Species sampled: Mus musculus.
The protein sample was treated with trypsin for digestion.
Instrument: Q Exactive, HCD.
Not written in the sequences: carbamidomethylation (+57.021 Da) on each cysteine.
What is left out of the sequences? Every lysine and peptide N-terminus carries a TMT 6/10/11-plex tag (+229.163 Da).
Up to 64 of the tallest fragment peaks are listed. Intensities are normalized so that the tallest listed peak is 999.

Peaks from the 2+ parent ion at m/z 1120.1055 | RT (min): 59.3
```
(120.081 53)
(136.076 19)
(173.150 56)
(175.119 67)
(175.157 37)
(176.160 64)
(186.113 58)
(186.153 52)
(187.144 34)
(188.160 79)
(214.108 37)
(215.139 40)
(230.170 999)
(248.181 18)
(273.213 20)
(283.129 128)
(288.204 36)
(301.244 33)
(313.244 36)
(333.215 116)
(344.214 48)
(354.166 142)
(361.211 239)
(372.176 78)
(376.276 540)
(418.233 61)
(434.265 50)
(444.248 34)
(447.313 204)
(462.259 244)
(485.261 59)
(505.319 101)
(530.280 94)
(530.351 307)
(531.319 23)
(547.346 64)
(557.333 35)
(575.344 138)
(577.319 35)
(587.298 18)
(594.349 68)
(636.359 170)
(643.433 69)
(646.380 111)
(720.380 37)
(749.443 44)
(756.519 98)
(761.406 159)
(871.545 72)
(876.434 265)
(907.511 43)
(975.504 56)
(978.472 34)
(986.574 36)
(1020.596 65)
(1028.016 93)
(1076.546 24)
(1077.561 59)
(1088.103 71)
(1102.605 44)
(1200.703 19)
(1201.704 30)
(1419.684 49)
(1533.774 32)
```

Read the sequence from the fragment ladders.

The precursor sits at m/z 1120.1055 with charge 2+, so the neutral mass is 2238.196 Da.

y series, read from the C-terminus, starting from water plus a proton (19.018):
y1 376.276: +357.258 = K(+229.16)
y2 447.313: +71.037 = A
y3 594.349: +147.036 = M(+15.99)
Taking the last y ion from MH+ leaves 1644.85 = a gap that this step does not resolve

With a proton (1.007) as the starting point, the b ladder from the N-terminus reads:
b1 361.211: +360.204 = M with the terminal +229.16
b2 462.259: +101.048 = T
b3 575.344: +113.085 = L/I
b4 646.380: +71.036 = A
b5 761.406: +115.026 = D
b6 876.434: +115.028 = D
b7 975.504: +99.070 = V
b8 1076.546: +101.042 = T
b ion 1419.684: +343.138 = a gap that this step does not resolve

Given the precursor mass, the b ion at 1419.684 and the y ion at 594.349 break bonds that are 226.18 apart: maybe L/I + L/I

These singly charged ions give only part of the sequence: MTLADDVT{343.138}{226.18}M[Oxidation]AK. Leu and Ile weigh the same, so both are written L.

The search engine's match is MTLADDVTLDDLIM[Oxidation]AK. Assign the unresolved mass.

The gap of 343.138 is LDD, calculated 343.138.
The gap of 226.18 is LI, calculated 226.168.
The whole peptide comes to 2238.189 Da, against 2238.196 measured.

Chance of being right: 0.99
What each peak is:
m/z 230.170: whole tag
m/z 333.215: a1
m/z 361.211: b1
m/z 376.276: y1
m/z 434.265: a2
m/z 444.248: b2-H2O
m/z 447.313: y2
m/z 462.259: b2
m/z 530.351: y3-CH4SO
m/z 547.346: a3
m/z 557.333: b3-H2O
m/z 575.344: b3
m/z 577.319: y3-NH3
m/z 594.349: y3
m/z 643.433: y4-CH4SO
m/z 646.380: b4
m/z 756.519: y5-CH4SO
m/z 761.406: b5
m/z 871.545: y6-CH4SO
m/z 876.434: b6
m/z 975.504: b7
m/z 986.574: y7-CH4SO
m/z 1076.546: b8
m/z 1088.103: p-CH4SO²⁺
m/z 1200.703: y9-CH4SO
m/z 1419.684: b11